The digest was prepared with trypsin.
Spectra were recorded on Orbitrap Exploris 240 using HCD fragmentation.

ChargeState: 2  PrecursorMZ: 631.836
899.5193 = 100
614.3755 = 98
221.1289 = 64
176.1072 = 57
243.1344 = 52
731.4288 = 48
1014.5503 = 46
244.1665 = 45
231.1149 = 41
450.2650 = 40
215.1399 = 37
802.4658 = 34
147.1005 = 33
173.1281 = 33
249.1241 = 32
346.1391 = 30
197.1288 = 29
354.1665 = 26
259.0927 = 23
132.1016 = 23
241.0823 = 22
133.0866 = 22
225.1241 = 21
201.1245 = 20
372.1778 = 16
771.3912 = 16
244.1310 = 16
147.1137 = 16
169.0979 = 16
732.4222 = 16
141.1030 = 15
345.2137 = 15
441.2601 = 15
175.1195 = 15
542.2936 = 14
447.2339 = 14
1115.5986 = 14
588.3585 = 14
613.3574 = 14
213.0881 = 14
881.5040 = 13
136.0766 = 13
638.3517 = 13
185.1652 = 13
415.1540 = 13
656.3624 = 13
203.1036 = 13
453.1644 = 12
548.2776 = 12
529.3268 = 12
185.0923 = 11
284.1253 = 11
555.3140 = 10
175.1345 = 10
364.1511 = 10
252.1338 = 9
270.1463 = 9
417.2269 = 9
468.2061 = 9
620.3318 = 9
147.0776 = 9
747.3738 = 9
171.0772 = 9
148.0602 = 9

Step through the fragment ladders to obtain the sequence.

Neutral precursor mass: 1261.657 Da, from m/z 631.836 at charge 2+.

We read the y series from the C-terminus, starting from water plus a proton (19.018):
y1 147.1137: +128.0959 = K
y2 244.1665: +97.0528 = P
y3 345.2137: +101.0472 = T
y? 731.4288: +386.2151 = a stretch that the mass alone does not identify
y? 802.4658: +71.0370 = A
y? 899.5193: +97.0535 = P
y? 1014.5503: +115.0310 = D
y? 1115.5986: +101.0483 = T
Last y ion to whole peptide (MH+): 147.07 = F

Start at 1.007 (a proton) and follow the b series from the N-terminus:
b2 249.1241: +248.1168 = possibly F + T
b3 364.1511: +115.0270 = D

Result: FTDPA<386.2151>TPK, incomplete where a mass is shown.

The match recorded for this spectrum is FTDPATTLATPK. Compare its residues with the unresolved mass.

TTLA accounts for the 386.2151 gap (calc. 386.217).
The whole peptide comes to 1261.655 Da, against 1261.657 measured.

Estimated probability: 0.99
Peaks accounted for: 147.1137 y1, 221.1289 a2, 231.1149 b2-H2O, 244.1665 y2, 249.1241 b2, 252.1338 int. PAT-H2O, 270.1463 int. PAT, 284.1253 int. DPA, 345.2137 y3, 346.1391 b3-H2O, 364.1511 b3, 441.2601 y9-H2O^2, 450.2650 y9^2, 555.3140 int. PATTLA, 613.3574 y6-NH3, 731.4288 y7, 802.4658 y8, 881.5040 y9-H2O, 899.5193 y9, 1014.5503 y10, 1115.5986 y11